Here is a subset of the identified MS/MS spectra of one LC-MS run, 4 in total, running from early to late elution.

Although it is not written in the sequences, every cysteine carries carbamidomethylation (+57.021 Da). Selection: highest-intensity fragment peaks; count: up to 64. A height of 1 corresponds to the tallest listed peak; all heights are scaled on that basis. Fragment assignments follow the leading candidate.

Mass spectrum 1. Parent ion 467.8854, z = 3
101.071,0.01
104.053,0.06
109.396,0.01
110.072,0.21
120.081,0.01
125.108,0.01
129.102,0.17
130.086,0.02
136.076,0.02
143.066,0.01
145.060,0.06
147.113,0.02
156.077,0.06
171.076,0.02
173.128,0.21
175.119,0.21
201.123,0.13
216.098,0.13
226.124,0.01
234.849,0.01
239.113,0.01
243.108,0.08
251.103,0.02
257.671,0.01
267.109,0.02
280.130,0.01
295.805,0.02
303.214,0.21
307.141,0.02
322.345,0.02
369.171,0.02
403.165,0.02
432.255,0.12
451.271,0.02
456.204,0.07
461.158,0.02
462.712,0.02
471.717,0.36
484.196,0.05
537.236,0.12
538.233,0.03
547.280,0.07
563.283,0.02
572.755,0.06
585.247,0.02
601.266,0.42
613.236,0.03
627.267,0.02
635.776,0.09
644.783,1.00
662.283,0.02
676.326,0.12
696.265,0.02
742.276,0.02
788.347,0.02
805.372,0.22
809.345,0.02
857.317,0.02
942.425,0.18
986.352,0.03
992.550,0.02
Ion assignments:
644.78 → y11 2+
601.27 → y10 2+
471.72 → y7 2+
805.37 → y6
175.12 → y1
110.07 → immonium H
303.21 → y2
173.13 → a2
942.43 → y7
201.12 → b2
216.10 → int(SGA)
432.26 → y3
676.33 → y5
537.24 → y8 2+
635.78 → y11-H2O 2+
547.28 → y4
104.05 → immonium M
572.76 → y9 2+
145.06 → int(SG)
788.35 → y6-NH3
267.11 → int(HE)
462.71 → y7-H2O 2+
239.11 → int(HE-CO)
Possible sequences:
- ISGAMHEEDEKR: 99%
Elemental formula: C56H92N18O22S; Explained intensity: 80%; Cleavages seen: 11 of 11; Protein match: Exportin-1 (XPO1, O14980); Protein's organism: Homo sapiens; Order not fixed by the main ion series: none

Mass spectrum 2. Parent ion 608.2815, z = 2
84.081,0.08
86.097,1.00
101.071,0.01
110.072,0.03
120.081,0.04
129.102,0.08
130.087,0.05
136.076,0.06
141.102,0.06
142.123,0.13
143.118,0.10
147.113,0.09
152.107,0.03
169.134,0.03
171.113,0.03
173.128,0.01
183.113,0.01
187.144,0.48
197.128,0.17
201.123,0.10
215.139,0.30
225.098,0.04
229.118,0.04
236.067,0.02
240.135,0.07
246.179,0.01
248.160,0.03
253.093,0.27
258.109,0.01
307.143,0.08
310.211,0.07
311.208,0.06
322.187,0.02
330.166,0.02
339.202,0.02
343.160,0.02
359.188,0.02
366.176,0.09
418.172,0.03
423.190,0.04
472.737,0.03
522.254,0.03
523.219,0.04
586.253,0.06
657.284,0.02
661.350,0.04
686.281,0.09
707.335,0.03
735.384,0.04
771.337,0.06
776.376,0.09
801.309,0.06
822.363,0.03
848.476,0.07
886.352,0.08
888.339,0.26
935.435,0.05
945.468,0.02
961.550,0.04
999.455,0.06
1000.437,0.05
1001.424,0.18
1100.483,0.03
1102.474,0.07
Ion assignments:
86.10 → immonium L/I
187.14 → a2
215.14 → b2
888.34 → y7
1001.42 → y8
197.13 → b2-H2O
201.12 → int(IS)
147.11 → y1
686.28 → y5
307.14 → y2
129.10 → y1-H2O
84.08 → immonium K-NH3
310.21 → b3-H2O
1102.47 → y9
801.31 → y6
136.08 → immonium Y
130.09 → y1-NH3
523.22 → y4
418.17 → y3-H2O
173.13 → int(IS-CO)
183.11 → int(IS-H2O)
Possible sequences:
- ITISDYSECK: 99%
Elemental formula: C51H82N12O20S; Explained intensity: 62%; Cleavages seen: 8 of 9; Protein match: Myeloid cell nuclear differentiation antigen (MNDA, P41218); Protein's organism: Homo sapiens; Order not fixed by the main ion series: S7-E8

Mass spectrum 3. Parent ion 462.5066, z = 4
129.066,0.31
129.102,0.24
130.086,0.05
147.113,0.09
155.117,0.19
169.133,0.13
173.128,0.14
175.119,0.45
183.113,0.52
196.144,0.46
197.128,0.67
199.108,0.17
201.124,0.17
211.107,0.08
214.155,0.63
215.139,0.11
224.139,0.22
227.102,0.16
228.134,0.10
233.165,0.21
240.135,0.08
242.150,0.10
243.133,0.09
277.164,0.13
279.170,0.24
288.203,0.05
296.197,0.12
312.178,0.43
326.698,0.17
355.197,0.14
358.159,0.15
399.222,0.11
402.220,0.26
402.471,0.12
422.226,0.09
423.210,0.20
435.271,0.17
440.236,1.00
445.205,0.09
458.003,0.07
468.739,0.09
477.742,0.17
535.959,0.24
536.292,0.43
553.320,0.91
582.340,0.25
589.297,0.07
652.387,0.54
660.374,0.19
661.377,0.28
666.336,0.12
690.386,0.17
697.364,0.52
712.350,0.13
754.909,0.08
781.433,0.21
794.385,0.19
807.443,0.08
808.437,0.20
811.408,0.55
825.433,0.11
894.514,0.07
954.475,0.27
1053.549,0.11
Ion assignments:
440.24 → y3
553.32 → y4
214.16 → a2
652.39 → y5
175.12 → y1
536.29 → y4-NH3
312.18 → y2
402.22 → y13 4+
535.96 → y13 3+
224.14 → b2-H2O
781.43 → y6
423.21 → y3-NH3
326.70 → y5 2+
690.39 → y11 2+
199.11 → int(PE-CO)
227.10 → int(PE)
358.16 → int(LED)
355.20 → int(PEK)
712.35 → int(PEKLED)
277.16 → y4 2+
402.47 → y13 4+ isotope
215.14 → int(LE-CO)
242.15 → b2
422.23 → y3-H2O
243.13 → int(LE)
468.74 → b8-NH3 2+
754.91 → y12 2+
894.51 → y7
458.00 → parent-H2O 4+
Possible sequences:
- QIPEKLEDLEVIQHR: 99%
Elemental formula: C81H135N23O26; Explained intensity: 51%; Cleavages seen: 10 of 14; Protein match: Spectrin beta chain, non-erythrocytic 1 (SPTBN1, Q01082); Protein's organism: Homo sapiens; Order not fixed by the main ion series: Q1-I2, K5-D8

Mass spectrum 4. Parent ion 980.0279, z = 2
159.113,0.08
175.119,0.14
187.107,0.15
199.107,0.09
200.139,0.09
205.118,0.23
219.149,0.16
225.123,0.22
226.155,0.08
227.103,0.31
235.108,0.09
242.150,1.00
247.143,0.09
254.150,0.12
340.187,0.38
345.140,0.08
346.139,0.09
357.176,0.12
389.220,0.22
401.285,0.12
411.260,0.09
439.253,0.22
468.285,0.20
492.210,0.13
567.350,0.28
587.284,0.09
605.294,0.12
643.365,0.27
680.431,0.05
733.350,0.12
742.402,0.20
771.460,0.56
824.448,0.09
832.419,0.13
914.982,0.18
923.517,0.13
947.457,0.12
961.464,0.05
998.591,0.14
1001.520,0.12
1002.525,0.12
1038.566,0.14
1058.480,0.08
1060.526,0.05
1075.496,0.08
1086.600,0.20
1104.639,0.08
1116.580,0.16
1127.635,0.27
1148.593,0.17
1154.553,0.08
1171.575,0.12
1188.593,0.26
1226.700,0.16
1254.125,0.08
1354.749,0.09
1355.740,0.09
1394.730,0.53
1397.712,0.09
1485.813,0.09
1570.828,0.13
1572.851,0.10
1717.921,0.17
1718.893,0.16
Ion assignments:
242.15 → b2
771.46 → y7
340.19 → int(PEI)
227.10 → int(PE)
1127.64 → y10
643.37 → y6
1188.59 → b10
205.12 → y2
225.12 → b2-NH3
439.25 → int(PEIV)
389.22 → b3
468.29 → int(IKPE)
742.40 → y13 2+
914.98 → y16-NH3 2+
1717.92 → y15
1226.70 → y11
187.11 → y2-H2O
998.59 → y9
1570.83 → y14
832.42 → b7
492.21 → int(QFSE)
357.18 → int(EQV)
605.29 → b5
1171.58 → b10-NH3
733.35 → b6
1354.75 → y12
235.11 → int(FS)
199.11 → int(PE-CO)
587.28 → b5-H2O
345.14 → int(SEQ)
1058.48 → b9-NH3
1075.50 → b9
226.16 → int(KP)
961.46 → b8
Possible sequences:
- LQFSEQVENIKPEIVSV: 99%
Elemental formula: C88H143N21O29; Explained intensity: 63%; Cleavages seen: 11 of 16; Protein match: Protein diaphanous homolog 1 (DIAPH1, O60610); Protein's organism: Homo sapiens; Order not fixed by the main ion series: L1-Q2, P12-V15, S16-V17

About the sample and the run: Sample from Homo sapiens. Peptides were fragmented with HCD.